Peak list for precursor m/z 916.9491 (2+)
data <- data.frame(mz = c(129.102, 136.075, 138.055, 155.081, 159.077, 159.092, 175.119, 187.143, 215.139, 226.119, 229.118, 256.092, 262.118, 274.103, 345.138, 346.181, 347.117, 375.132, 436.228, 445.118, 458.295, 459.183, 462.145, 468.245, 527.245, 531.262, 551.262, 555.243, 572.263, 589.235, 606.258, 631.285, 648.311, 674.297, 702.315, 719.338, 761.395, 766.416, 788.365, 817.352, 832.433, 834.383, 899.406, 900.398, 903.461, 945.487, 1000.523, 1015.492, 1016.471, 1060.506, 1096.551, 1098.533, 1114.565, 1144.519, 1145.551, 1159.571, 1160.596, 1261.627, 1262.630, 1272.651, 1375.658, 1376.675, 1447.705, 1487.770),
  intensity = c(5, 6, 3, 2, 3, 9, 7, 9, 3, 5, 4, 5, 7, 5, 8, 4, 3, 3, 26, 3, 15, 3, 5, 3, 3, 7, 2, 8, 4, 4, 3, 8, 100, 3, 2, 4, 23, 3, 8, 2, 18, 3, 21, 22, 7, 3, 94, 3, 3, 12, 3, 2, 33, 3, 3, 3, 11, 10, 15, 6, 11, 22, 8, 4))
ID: IDSAANFNPAAIPDFNR
Est. probability: 0.99
Monoisotopic mass: 1831.8853 Da
Protein: Zn(2)-C6 fungal-type domain-containing protein (SMACR_00550, A0A8S9A4C6)
Location: 875-891
Organism: Sordaria macrospora
Measured neutral mass: 1831.884 Da
Order taken from the database: I1-D2, S3-A5, F15-N16
Matched peaks:
- int. SA, 159.077
- y1, 175.119
- b2, 229.118
- int. DSA-H2O, 256.092
- int. NF, 262.118
- int. DSA, 274.103
- int. DSAA, 345.138
- y3, 436.228
- y4, 551.262
- b6-NH3, 555.243
- b6, 572.263
- y5-NH3, 631.285
- y5, 648.311
- b7-NH3, 702.315
- b7, 719.338
- y6, 761.395
- y7, 832.433
- y8, 903.461
- y9, 1000.523
- y10-H2O, 1096.551
- y10, 1114.565
- y11, 1261.627
- y11 M+1, 1262.630
- y12, 1375.658
Apparently also in the isolation window: WC[Carbamidomethyl]DVLVDTADEAPLTK (2+), giving b2 347.117, y4 458.295, b3 462.145, b5 674.297, y9 945.487

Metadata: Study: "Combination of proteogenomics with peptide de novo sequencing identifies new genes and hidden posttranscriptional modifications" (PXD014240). Sample: Sordaria macrospora. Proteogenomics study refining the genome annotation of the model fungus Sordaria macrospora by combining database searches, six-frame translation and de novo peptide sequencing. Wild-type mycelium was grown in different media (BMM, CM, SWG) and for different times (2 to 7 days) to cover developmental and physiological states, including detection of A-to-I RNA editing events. Conditions of this sample: strain: R19027 (wild type); genotype: wild type; genome: PRJNA391581; material: mycelium; time: 7 days; medium: BMM liquid medium; method: trypsin digestion, pH 8. Cleaved with trypsin.